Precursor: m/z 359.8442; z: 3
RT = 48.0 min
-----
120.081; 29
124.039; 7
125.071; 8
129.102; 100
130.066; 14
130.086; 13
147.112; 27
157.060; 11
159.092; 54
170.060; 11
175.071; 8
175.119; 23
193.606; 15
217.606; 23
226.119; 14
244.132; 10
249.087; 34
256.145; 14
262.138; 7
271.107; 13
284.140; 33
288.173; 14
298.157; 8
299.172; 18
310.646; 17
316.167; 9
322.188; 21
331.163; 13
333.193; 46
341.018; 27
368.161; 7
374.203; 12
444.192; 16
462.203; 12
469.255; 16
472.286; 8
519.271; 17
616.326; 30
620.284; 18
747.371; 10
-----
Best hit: SDKMPWWK (very high)
Modified residues: none
Molecular formula: C51H72N12O12S
Calculated monoisotopic mass: 1076.5113 Da
Mass error: -0.5 ppm
Share of listed intensity explained: 45%
Bond coverage: 5 of 7
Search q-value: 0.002
Source protein: Elongation factor 1 alpha (EF1a, G3GM60)
Observed mass: 1076.511 Da
Peaks accounted for: y1 = 147.11 | y2 = 333.19 | y3 = 519.27 | y4 = 616.33 | y5 = 747.37 | b3 = 331.16 | b4 = 462.20 | y1-18 = 129.10 | y1-17 = 130.09 | y2-17 = 316.17 | b4-18 = 444.19 | a2 = 175.07 | W immonium = 159.09

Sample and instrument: For digestion, trypsin was used. Measurements were performed with Q Exactive HF as the instrument.